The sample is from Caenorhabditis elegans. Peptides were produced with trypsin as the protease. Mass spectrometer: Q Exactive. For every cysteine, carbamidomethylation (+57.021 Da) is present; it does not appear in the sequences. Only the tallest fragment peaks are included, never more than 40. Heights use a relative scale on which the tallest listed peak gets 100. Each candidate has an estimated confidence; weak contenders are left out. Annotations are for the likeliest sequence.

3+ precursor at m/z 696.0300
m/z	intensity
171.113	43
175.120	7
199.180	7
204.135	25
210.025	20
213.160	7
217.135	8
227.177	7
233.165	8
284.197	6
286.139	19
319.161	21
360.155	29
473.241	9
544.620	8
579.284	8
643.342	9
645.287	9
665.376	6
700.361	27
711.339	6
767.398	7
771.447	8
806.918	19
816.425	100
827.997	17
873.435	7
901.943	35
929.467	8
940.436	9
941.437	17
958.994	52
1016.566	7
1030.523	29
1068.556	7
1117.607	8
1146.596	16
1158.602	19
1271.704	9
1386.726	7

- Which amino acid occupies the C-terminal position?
  That is lysine (K).

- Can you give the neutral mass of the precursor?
  2085.068 Da = 3 × (m/z − 1.00728).

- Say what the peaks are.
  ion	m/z
y2+ +GK	204.135
y3+ +D	319.161
y6+ +PQV	643.342
y9+ +TQG	929.467
y10+ +T	1030.523
y11+ +K	1158.602
y12+ +L	1271.704
y14++ +FD	767.398
y16++ +DP	873.435
y17++ +G	901.943
b2+ +AV	171.113
b3+ +I	284.197
b7+	700.361
b13+	1386.726
y15-H2O++	806.918
int. VI	213.160
int. IGD	286.139
int. DPF	360.155
int. PFDL	473.241

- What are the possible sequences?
  AVIGDPFDLKTTQGPQVDGK
Posterior probability: 99%
Competing matches: none

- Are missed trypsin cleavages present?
  Cleavage did not occur after K10; the total is 1.